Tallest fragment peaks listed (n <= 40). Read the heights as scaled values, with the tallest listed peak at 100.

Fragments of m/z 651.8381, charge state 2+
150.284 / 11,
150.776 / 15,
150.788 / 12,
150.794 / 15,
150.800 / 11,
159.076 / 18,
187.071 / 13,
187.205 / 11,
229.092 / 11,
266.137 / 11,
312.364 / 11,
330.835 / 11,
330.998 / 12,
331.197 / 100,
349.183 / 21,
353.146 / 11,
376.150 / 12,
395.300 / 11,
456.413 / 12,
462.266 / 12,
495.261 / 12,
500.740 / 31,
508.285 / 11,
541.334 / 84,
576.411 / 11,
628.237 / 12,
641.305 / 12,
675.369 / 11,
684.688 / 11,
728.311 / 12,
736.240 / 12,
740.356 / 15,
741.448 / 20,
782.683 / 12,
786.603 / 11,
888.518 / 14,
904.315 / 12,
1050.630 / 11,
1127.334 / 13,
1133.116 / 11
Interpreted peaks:
331.197	y3
541.334	y5
741.448	y7
159.076	a2
888.518	y8
187.071	b2
229.092	internal GGN
Best hit: DAGGNFTVPLPSK (fairly high)
Modifications: none
Molecular formula: C58H91N15O19
Calculated monoisotopic mass: 1301.6616 Da
Precursor mass error: +0.1 ppm
Share of listed intensity explained: 38%
Bonds covered: 5 of 12
Organism: Chlamydomonas reinhardtii
Observed mass: 1301.662 Da

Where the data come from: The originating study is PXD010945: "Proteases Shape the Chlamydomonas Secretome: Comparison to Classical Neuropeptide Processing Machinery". Organism(s): Chlamydomonas reinhardtii. Sample details: material: soluble secretome of mating gametes; extract: SDS-PAGE gel slice, tryptic digest. Peptides were produced with trypsin as the protease. The instrument used was Orbitrap Fusion.